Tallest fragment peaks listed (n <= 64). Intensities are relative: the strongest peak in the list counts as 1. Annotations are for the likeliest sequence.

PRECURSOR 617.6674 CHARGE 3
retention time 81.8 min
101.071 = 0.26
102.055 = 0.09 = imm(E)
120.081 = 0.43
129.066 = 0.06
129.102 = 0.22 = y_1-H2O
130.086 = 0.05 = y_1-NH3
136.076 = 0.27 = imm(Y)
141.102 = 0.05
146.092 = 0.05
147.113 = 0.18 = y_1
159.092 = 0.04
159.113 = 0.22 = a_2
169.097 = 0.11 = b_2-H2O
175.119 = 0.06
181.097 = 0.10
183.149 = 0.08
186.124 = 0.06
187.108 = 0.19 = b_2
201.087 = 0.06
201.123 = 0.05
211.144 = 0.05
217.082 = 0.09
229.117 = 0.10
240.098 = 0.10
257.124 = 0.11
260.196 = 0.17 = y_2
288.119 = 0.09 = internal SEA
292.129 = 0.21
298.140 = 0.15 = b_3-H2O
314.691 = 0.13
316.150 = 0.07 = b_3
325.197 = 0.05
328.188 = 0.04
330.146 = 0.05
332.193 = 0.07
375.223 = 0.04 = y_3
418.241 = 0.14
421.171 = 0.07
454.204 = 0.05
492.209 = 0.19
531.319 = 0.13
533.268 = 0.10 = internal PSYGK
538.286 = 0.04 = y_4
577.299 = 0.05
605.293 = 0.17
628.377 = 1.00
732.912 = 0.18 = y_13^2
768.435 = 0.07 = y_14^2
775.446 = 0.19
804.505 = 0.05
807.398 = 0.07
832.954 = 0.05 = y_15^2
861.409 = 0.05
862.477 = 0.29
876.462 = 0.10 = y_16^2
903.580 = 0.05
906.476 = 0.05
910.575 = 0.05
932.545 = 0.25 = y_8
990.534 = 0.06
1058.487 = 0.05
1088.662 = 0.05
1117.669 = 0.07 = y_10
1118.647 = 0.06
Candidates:
1) VSEAPSYGKPAILYDLK (confidence 99%)
Formula: C86H135N19O26; Precursor mass error: -1.2 ppm; Matched intensity: 35%
Probable co-eluting peptide: YQEAIQQQSFPITAAR (3+), giving y_1 175.119, b_2 292.129, y_4 418.241, b_3 421.171, b_4 492.209, b_5 605.293, y_6 628.377, y_7 775.446, b_7 861.409, y_8 862.477, y_9 990.534

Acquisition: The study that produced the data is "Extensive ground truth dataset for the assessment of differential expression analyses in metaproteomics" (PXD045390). The proteins underwent trypsin digestion. The fragmentation method was HCD, and the measurements were made on Orbitrap Exploris 480.